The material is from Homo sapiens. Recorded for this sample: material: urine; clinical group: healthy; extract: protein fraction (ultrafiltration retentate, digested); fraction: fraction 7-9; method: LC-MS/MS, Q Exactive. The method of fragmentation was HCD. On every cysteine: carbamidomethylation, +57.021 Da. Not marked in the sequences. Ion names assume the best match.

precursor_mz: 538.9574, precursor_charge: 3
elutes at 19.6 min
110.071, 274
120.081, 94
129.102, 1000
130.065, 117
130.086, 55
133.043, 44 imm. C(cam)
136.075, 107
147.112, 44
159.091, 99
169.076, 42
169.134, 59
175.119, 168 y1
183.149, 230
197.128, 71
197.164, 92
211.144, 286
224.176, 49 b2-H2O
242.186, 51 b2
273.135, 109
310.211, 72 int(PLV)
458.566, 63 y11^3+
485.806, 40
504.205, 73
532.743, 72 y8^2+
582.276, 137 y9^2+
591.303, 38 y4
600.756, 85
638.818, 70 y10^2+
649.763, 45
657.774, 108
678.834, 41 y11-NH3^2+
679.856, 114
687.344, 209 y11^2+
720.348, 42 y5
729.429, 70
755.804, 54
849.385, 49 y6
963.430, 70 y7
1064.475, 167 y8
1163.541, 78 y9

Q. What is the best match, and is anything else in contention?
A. KIPLVTNEECQKR
Confidence in the match: 99%